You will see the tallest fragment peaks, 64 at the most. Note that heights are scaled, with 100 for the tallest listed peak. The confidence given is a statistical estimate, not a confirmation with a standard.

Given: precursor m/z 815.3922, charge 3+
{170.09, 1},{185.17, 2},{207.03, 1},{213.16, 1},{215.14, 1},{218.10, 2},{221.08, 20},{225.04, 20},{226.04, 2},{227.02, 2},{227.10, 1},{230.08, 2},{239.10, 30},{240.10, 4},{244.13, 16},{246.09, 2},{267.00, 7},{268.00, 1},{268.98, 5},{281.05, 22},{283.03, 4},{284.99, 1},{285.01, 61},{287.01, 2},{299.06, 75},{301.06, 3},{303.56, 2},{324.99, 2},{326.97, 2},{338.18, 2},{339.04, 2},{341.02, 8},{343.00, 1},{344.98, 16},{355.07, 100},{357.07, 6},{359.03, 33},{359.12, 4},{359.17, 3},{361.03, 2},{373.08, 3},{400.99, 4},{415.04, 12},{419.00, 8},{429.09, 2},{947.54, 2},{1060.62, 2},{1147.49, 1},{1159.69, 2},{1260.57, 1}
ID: NMITGAAQMDGGILVVSAADGPMPQ
Match confidence: low
Runners-up: none in contention
Fragment matches:
218.10,a2
227.10,y2-NH3
244.13,y2
246.09,b2
359.17,b3
1147.49,b12
1260.57,b13

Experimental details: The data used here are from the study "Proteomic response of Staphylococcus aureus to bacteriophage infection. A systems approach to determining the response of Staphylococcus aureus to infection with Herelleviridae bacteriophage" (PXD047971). The sample was obtained from Staphylococcus aureus. The study asks how a phage-resistant clinical Staphylococcus aureus strain of sequence type 239 responds to infection with a Herelleviridae phage. Exponential cultures were either infected with phage vB_SauM-515A1 at MOI 10 or left uninfected for 30 min, in three biological replicates, and analysed by proteomics alongside transcriptomics. Protein cleavage by trypsin. The experiment used Q Exactive HF as its mass spectrometer.